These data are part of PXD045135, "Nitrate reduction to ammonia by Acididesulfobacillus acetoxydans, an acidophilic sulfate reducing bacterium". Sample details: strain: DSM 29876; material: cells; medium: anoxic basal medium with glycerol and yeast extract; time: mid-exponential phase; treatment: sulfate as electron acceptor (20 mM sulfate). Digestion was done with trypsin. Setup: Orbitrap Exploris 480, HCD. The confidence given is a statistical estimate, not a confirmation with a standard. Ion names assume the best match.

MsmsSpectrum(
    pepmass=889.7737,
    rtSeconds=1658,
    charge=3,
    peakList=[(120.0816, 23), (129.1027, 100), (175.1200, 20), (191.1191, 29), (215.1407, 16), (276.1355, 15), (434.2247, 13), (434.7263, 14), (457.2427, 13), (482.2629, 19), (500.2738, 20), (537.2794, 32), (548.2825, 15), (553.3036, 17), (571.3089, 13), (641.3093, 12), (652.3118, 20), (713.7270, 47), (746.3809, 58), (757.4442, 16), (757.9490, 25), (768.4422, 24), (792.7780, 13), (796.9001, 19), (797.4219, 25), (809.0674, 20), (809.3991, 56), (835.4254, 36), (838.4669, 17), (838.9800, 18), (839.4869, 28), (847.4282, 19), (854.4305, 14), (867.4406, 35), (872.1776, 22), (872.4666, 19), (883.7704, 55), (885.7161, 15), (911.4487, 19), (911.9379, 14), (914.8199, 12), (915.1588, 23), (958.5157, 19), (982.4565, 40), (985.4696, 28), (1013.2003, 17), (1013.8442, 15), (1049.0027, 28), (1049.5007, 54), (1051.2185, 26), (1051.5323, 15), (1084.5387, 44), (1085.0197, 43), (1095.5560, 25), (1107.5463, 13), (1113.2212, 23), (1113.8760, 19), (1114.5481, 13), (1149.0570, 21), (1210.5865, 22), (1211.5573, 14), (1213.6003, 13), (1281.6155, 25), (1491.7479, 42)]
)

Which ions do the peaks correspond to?
120.0816: imm. F | 175.1200: y1 | 215.1407: a2 | 276.1355: internal-GAF | 434.2247: y7(2+) | 482.2629: b4-18 | 500.2738: b4 | 537.2794: y4 | 548.2825: y9(2+) | 553.3036: b5-18 | 571.3089: b5 | 641.3093: y11(2+) | 652.3118: y5 | 746.3809: y13(2+) | 796.9001: y14(2+) | 809.0674: y22(3+) | 809.3991: y22(3+) M+1 | 854.4305: y15(2+) | 867.4406: y7 | 883.7704: p-18(3+) | 911.4487: y16(2+) | 982.4565: y8 | 1049.0027: y19(2+) | 1049.5007: y19(2+) M+1 | 1084.5387: y20(2+) | 1095.5560: y9 | 1149.0570: y21(2+) | 1210.5865: y10 | 1281.6155: y11 | 1491.7479: y13

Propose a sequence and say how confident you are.
ELKEAGAFNDTPLADLDSKDYAQR 99%